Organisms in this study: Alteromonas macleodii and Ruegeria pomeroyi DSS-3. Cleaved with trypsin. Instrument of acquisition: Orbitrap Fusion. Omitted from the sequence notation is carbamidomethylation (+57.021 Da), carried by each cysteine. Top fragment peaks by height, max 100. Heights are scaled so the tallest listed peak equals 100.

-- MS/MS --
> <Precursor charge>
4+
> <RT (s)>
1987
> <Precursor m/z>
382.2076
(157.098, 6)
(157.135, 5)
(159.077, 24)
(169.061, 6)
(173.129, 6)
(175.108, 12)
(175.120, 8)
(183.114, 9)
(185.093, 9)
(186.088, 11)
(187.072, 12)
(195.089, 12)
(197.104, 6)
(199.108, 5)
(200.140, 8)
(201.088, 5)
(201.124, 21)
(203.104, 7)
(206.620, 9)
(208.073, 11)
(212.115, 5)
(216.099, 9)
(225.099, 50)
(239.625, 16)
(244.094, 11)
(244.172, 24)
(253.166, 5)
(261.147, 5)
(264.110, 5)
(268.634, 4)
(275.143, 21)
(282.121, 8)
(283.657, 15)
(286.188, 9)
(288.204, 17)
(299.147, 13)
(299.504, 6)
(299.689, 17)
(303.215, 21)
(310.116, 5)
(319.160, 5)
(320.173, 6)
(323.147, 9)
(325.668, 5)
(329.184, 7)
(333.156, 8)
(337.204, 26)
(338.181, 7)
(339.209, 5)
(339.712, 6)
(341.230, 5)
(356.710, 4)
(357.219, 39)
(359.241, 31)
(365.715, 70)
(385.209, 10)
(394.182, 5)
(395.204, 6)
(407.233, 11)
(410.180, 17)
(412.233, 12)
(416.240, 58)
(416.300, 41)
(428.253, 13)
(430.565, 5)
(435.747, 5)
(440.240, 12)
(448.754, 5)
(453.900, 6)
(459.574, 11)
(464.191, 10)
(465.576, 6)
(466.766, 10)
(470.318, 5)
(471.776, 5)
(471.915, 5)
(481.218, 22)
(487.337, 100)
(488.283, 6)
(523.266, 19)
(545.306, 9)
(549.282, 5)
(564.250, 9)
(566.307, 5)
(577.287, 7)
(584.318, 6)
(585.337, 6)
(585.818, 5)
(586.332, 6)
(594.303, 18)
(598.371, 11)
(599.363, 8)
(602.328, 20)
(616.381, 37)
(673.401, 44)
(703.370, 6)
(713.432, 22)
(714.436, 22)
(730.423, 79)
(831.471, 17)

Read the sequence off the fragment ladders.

In neutral form, the 4+ precursor at m/z 382.2076 has a mass of 1524.801 Da.

y ions: C-terminus first, starting mass water plus a proton (19.018):
y2 303.215: +284.197 = maybe K + R; order not shown
y3 416.300: +113.085 = L/I
y4 487.337: +71.037 = A
y5 616.381: +129.044 = E
y6 673.401: +57.020 = G
y7 730.423: +57.022 = G
y8 831.471: +101.048 = T
What remains between the final y ion and the whole peptide (MH+)? 694.34 = a gap that this step does not resolve

From a start of one proton (1.007), the b ions read from the N-terminal end:
b2 201.124: +200.117 = maybe L/I + S, or T + V; order not shown
b3 338.181: +137.057 = H
b4 395.204: +57.023 = G
b5 523.266: +128.062 = Q
b6 594.303: +71.037 = A

Across the two ladders, b 594.303 to the complement of y 831.471: 101.04 = T

These steps get as far as [200.117]HGQATTGGEAL[284.197], leaving the gaps open. Read L as L or I.

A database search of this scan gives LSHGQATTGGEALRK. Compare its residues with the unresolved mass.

- LS: calculated 200.116, observed 200.117
- RK: calculated 284.196, observed 284.197
Its calculated mass is 1524.801 Da, and the precursor gives 1524.801.

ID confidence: 0.99
Peak assignments:
y2	303.215
y3	416.300
y4	487.337
y4(2+)	244.172
y5	616.381
y6	673.401
y6(2+)	337.204
y7	730.423
y7(2+)	365.715
y8	831.471
y8(2+)	416.240
y9(2+)	466.766
y11(2+)	566.307
b2	201.124
b3	338.181
b4	395.204
b5	523.266
b6	594.303
y2-17	286.188
y3-17(2+)	200.140
y5-18	598.371
y5-18(2+)	299.689
y7-18(2+)	356.710
y8-18(2+)	407.233
y12-18(2+)	585.818
b2-18	183.114
b3-18	320.173
a2	173.129
int TG	159.077
int GE-18	169.061
int TT-28	175.108
int TT-18	185.093
int GQ	186.088
int GE	187.072
int HG	195.089
int SH-28	197.104
int EA	201.088
int TT	203.104
int TGG	216.099
int SH	225.099
int GGE	244.094
int SHG-18	264.110
int SHG	282.121
int HGQ	323.147
int ALR	341.230
int HGQA	394.182
int SHGQ	410.180